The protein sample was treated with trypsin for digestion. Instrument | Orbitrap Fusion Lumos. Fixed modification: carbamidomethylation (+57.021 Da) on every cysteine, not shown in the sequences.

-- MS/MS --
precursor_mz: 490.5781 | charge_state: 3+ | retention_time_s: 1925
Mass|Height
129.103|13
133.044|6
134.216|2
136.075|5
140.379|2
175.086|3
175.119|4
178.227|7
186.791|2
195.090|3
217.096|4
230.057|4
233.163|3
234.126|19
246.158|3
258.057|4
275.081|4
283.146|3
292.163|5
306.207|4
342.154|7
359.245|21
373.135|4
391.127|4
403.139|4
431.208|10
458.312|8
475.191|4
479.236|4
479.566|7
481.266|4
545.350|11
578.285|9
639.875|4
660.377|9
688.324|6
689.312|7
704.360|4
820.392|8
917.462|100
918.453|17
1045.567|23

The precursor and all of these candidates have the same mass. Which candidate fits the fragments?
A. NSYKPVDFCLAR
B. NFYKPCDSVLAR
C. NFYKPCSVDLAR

Answer: B

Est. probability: 0.99
Interpreted peaks: 175.119 is y1, 246.158 is y2, 359.245 is y3, 458.312 is y4, 545.350 is y5, 660.377 is y6, 820.392 is y7, 917.462 is y8, 1045.567 is y9, 234.126 is a2, 133.044 is immonium C(cam), 136.075 is immonium Y